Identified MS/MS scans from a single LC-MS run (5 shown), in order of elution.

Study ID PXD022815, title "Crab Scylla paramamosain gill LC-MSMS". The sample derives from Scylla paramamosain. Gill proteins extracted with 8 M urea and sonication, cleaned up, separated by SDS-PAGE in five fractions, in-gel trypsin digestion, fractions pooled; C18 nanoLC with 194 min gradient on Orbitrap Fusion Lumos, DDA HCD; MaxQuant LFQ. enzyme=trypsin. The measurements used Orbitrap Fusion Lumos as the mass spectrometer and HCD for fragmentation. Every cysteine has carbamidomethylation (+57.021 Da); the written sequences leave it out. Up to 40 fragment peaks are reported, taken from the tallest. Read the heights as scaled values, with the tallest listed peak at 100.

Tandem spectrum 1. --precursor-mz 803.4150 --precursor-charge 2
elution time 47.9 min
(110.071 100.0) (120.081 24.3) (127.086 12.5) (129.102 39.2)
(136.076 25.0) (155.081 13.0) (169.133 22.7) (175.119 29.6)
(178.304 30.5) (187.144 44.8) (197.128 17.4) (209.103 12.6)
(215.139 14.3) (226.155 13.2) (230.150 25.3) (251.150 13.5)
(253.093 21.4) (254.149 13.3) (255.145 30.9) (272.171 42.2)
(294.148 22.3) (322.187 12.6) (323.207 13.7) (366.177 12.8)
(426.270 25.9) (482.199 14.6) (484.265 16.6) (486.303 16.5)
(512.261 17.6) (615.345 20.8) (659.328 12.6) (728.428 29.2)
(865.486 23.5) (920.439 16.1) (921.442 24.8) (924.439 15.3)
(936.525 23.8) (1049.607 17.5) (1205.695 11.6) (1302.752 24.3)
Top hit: FGGLHFFNPVPVM[Oxidation]K
Posterior probability: 90%
Alternative assignments: none
PTMs: oxidation on M13 | Chemical formula: C78H112N18O17S | Error: -1.2 ppm | Bonds covered: 4 of 13 | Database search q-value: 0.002 | Protein's organism: Scylla paramamosain
Explained peaks:
(110.071 100.0) [H immonium] (120.081 24.3) [F immonium] (127.086 12.5) [none] (129.102 39.2) [y1-H2O+]
(136.076 25.0) [none] (155.081 13.0) [none] (169.133 22.7) [none] (175.119 29.6) [none]
(178.304 30.5) [none] (187.144 44.8) [none] (197.128 17.4) [none] (209.103 12.6) [none]
(215.139 14.3) [none] (226.155 13.2) [none] (230.150 25.3) [y2-CH4SO+] (251.150 13.5) [none]
(253.093 21.4) [none] (254.149 13.3) [none] (255.145 30.9) [none] (272.171 42.2) [none]
(294.148 22.3) [y2+] (322.187 12.6) [none] (323.207 13.7) [none] (366.177 12.8) [none]
(426.270 25.9) [y4-CH4SO+] (482.199 14.6) [none] (484.265 16.6) [a5+] (486.303 16.5) [none]
(512.261 17.6) [b5+] (615.345 20.8) [none] (659.328 12.6) [b6+] (728.428 29.2) [none]
(865.486 23.5) [none] (920.439 16.1) [b8+] (921.442 24.8) [none] (924.439 15.3) [none]
(936.525 23.8) [none] (1049.607 17.5) [none] (1205.695 11.6) [none] (1302.752 24.3) [none]

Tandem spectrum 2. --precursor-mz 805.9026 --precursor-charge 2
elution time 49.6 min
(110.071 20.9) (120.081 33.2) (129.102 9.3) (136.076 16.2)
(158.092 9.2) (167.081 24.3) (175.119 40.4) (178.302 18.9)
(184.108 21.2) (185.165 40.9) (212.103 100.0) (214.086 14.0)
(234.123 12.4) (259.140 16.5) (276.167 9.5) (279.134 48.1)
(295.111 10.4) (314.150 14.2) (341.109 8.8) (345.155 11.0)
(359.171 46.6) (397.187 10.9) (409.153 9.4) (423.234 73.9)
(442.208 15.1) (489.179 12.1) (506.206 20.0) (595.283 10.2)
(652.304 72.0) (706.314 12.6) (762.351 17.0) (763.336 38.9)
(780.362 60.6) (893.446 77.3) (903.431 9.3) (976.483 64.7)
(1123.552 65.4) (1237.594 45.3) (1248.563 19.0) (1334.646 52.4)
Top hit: VIPNFM[Oxidation]IQGGDFTR
Posterior probability: 99%
Alternative assignments: none
PTMs: oxidation on M6 | Chemical formula: C72H111N19O21S | Error: -1.0 ppm | Bonds covered: 7 of 13 | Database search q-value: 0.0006
Explained peaks:
(110.071 20.9) [none] (120.081 33.2) [F immonium] (129.102 9.3) [none] (136.076 16.2) [none]
(158.092 9.2) [y1-NH3+] (167.081 24.3) [none] (175.119 40.4) [y1+] (178.302 18.9) [none]
(184.108 21.2) [int(PN-CO)] (185.165 40.9) [a2+] (212.103 100.0) [int(PN)] (214.086 14.0) [none]
(234.123 12.4) [none] (259.140 16.5) [y2-NH3+] (276.167 9.5) [y2+] (279.134 48.1) [none]
(295.111 10.4) [int(FM[Oxidation])] (314.150 14.2) [none] (341.109 8.8) [none] (345.155 11.0) [none]
(359.171 46.6) [int(PNF)] (397.187 10.9) [none] (409.153 9.4) [int(NFM[Oxidation])] (423.234 73.9) [y3+]
(442.208 15.1) [none] (489.179 12.1) [none] (506.206 20.0) [int(PNFM[Oxidation])] (595.283 10.2) [y5+]
(652.304 72.0) [y6+] (706.314 12.6) [none] (762.351 17.0) [y7-H2O+] (763.336 38.9) [y7-NH3+]
(780.362 60.6) [y7+] (893.446 77.3) [y8+] (903.431 9.3) [none] (976.483 64.7) [y9-CH4SO+]
(1123.552 65.4) [y10-CH4SO+] (1237.594 45.3) [y11-CH4SO+] (1248.563 19.0) [none] (1334.646 52.4) [y12-CH4SO+]

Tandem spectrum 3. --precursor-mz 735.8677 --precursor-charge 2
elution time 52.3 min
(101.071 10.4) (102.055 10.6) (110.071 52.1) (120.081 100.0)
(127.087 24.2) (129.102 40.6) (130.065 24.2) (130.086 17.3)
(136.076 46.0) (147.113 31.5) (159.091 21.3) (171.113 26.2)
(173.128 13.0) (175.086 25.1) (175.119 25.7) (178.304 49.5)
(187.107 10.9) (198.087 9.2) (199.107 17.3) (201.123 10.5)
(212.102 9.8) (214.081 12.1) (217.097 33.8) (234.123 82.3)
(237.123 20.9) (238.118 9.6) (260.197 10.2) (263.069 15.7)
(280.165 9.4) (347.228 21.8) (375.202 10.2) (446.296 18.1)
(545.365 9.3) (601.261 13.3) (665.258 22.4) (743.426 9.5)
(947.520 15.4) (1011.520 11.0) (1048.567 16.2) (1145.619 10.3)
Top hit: NFPTGFM[Oxidation]DVVSIK
Posterior probability: 99%
Alternative assignments: none
PTMs: oxidation on M7 | Chemical formula: C67H103N15O20S | Error: -1.1 ppm | Bonds covered: 6 of 12 | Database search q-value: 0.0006 | Protein's organism: Scylla paramamosain
Explained peaks:
(101.071 10.4) [none] (102.055 10.6) [none] (110.071 52.1) [none] (120.081 100.0) [F immonium]
(127.087 24.2) [none] (129.102 40.6) [y1-H2O+] (130.065 24.2) [none] (130.086 17.3) [y1-NH3+]
(136.076 46.0) [none] (147.113 31.5) [y1+] (159.091 21.3) [none] (171.113 26.2) [none]
(173.128 13.0) [none] (175.086 25.1) [none] (175.119 25.7) [none] (178.304 49.5) [none]
(187.107 10.9) [none] (198.087 9.2) [none] (199.107 17.3) [none] (201.123 10.5) [none]
(212.102 9.8) [none] (214.081 12.1) [none] (217.097 33.8) [none] (234.123 82.3) [a2+]
(237.123 20.9) [none] (238.118 9.6) [none] (260.197 10.2) [y2+] (263.069 15.7) [none]
(280.165 9.4) [none] (347.228 21.8) [y3+] (375.202 10.2) [none] (446.296 18.1) [y4+]
(545.365 9.3) [y5+] (601.261 13.3) [none] (665.258 22.4) [int(PTGFM[Oxidation]D)] (743.426 9.5) [y7-CH4SO+]
(947.520 15.4) [y9-CH4SO+] (1011.520 11.0) [y9+] (1048.567 16.2) [y10-CH4SO+] (1145.619 10.3) [y11-CH4SO+]

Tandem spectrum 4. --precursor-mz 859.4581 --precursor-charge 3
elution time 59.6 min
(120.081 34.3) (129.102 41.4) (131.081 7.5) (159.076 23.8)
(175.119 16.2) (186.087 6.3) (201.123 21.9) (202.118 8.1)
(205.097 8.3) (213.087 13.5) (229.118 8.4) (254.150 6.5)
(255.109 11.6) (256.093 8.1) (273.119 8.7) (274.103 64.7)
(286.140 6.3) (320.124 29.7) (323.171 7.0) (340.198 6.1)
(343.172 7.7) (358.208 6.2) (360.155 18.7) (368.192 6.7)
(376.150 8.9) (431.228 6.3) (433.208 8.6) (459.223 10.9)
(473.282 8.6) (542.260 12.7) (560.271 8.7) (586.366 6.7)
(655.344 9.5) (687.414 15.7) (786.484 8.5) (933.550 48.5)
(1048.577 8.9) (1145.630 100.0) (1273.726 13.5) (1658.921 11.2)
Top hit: TGDIDGFLVGGASLKPDFVTIINAR
Posterior probability: 99%
Alternative assignments: none
PTMs: none | Chemical formula: C116H186N30O36 | Error: -4.7 ppm | Bonds covered: 12 of 24 | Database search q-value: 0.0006
Explained peaks:
(120.081 34.3) [F immonium] (129.102 41.4) [none] (131.081 7.5) [a2+] (159.076 23.8) [b2+]
(175.119 16.2) [y1+] (186.087 6.3) [int(NA)] (201.123 21.9) [int(SL)] (202.118 8.1) [none]
(205.097 8.3) [int(GF)] (213.087 13.5) [int(PD)] (229.118 8.4) [int(DI)] (254.150 6.5) [none]
(255.109 11.6) [none] (256.093 8.1) [b3-H2O+] (273.119 8.7) [int(GGAS)] (274.103 64.7) [b3+]
(286.140 6.3) [int(GDI)] (320.124 29.7) [int(DGF)] (323.171 7.0) [none] (340.198 6.1) [none]
(343.172 7.7) [y3-NH3+] (358.208 6.2) [none] (360.155 18.7) [int(PDF)] (368.192 6.7) [none]
(376.150 8.9) [none] (431.228 6.3) [none] (433.208 8.6) [int(IDGF)] (459.223 10.9) [int(PDFV)]
(473.282 8.6) [y4+] (542.260 12.7) [none] (560.271 8.7) [int(PDFVT)] (586.366 6.7) [y5+]
(655.344 9.5) [none] (687.414 15.7) [y6+] (786.484 8.5) [y7+] (933.550 48.5) [y8+]
(1048.577 8.9) [y9+] (1145.630 100.0) [y10+] (1273.726 13.5) [y11+] (1658.921 11.2) [y16+]

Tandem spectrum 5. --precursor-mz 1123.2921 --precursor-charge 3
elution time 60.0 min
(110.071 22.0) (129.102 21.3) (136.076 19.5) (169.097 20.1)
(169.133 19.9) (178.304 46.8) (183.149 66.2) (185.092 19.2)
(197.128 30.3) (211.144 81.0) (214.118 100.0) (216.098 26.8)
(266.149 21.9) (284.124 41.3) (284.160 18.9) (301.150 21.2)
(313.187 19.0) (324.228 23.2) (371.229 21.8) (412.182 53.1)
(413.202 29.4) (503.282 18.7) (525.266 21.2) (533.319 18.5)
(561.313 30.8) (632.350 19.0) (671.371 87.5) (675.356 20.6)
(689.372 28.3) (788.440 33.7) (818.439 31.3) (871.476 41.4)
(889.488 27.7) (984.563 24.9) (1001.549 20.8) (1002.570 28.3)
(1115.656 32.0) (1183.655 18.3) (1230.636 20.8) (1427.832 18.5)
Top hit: VNVPVIGGHAGVTIIPLISQATPSVEFPADQLK
Posterior probability: 90%
Alternative assignments: none
PTMs: none | Chemical formula: C154H251N39O45 | Error: -0.2 ppm | Bonds covered: 8 of 32 | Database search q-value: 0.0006 | Protein's organism: Scylla paramamosain
Explained peaks:
(110.071 22.0) [H immonium] (129.102 21.3) [y1-H2O+] (136.076 19.5) [none] (169.097 20.1) [none]
(169.133 19.9) [none] (178.304 46.8) [none] (183.149 66.2) [none] (185.092 19.2) [none]
(197.128 30.3) [none] (211.144 81.0) [none] (214.118 100.0) [b2+] (216.098 26.8) [none]
(266.149 21.9) [int(PSV-H2O)] (284.124 41.3) [int(PAD)] (284.160 18.9) [int(PSV)] (301.150 21.2) [int(QAT)]
(313.187 19.0) [b3+] (324.228 23.2) [int(IIP)] (371.229 21.8) [y3-NH3+] (412.182 53.1) [int(PADQ)]
(413.202 29.4) [int(PSVE)] (503.282 18.7) [y4+] (525.266 21.2) [int(PADQL)] (533.319 18.5) [none]
(561.313 30.8) [int(PVIGGH)] (632.350 19.0) [none] (671.371 87.5) [y6+] (675.356 20.6) [none]
(689.372 28.3) [none] (788.440 33.7) [none] (818.439 31.3) [y7+] (871.476 41.4) [none]
(889.488 27.7) [none] (984.563 24.9) [none] (1001.549 20.8) [b11+] (1002.570 28.3) [none]
(1115.656 32.0) [none] (1183.655 18.3) [b13-H2O+] (1230.636 20.8) [y11+] (1427.832 18.5) [b15+]